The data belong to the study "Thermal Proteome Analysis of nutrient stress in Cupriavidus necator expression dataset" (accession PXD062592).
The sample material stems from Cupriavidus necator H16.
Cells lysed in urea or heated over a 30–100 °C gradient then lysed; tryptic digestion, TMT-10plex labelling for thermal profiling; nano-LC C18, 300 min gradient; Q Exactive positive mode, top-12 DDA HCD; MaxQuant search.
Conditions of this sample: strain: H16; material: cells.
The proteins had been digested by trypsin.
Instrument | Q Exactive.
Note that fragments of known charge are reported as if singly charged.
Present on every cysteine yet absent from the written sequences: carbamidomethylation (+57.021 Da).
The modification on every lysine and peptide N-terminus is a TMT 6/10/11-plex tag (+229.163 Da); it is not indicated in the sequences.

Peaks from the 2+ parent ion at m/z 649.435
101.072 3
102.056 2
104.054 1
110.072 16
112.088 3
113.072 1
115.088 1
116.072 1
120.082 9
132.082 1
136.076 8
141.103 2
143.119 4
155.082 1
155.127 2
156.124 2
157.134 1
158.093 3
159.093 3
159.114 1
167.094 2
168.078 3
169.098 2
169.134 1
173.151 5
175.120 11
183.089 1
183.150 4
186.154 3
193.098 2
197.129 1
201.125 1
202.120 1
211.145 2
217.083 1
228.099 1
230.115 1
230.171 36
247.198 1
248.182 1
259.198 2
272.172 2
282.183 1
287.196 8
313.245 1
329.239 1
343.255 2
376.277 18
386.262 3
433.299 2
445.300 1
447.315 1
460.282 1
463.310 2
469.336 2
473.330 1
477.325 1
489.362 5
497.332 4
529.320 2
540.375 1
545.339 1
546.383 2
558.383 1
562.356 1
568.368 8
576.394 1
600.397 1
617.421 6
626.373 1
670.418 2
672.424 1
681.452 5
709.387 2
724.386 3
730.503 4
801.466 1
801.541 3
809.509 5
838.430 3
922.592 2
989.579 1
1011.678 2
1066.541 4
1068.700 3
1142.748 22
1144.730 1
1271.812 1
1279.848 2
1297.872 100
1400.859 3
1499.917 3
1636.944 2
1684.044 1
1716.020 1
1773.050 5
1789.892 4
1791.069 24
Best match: GPLAIQLK 99%
Molecular formula: C55[13C]8H110N12[15N]2O14
Explained intensity: 48%
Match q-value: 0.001
Source protein: Alanine racemase (alr, Q0K9V9)
Residues: 116-123
Species: Cupriavidus necator
Marked peaks: precursor+ at 1297.872 | whole tag at 230.171 | y1+ at 376.277 | b4+ at 568.368 | b1+ at 287.196 | y3+ at 617.421 | y2+ at 489.362 | b6+ at 809.509 | b5+ at 681.452 | y4+ at 730.503 | b3+ at 497.332 | y5+ at 801.541 | imm(Q) at 101.072 | y7+ at 1011.678 | b7+ at 922.592 | a1+ at 259.198 | a3+ at 469.336 | y3-NH3+ at 600.397 | a4+ at 540.375